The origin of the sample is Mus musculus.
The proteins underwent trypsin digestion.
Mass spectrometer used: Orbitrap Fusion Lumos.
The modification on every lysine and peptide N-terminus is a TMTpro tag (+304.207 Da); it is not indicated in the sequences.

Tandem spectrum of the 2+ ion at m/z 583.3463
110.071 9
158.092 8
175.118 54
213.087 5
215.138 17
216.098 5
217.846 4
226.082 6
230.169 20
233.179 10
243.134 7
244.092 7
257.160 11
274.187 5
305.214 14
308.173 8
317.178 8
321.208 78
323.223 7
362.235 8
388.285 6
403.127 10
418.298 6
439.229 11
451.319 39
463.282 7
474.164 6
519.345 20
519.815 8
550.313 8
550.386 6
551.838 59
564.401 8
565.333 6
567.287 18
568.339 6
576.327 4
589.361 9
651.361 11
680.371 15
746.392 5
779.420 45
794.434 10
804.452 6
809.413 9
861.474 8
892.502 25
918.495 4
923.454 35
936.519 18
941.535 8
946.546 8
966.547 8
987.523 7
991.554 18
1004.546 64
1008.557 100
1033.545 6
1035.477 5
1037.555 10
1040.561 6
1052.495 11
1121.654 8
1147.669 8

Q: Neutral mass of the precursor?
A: That works out to 1164.678 Da: (m/z − 1.00728) × 2.

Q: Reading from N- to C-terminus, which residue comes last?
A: Arginine, i.e. R.

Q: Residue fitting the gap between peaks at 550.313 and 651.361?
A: The peaks are 101.048 apart, matching threonine (T) with residue mass 101.048.

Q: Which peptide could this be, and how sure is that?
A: GTSTQLVR
Probability: 99%

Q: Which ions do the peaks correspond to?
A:
158.092: y1-17
175.118: y1
257.160: y2-17
274.187: y2
305.214: tag ion
362.235: b1
463.282: b2
550.313: b3
651.361: b4
779.420: b5
804.452: y7
892.502: b6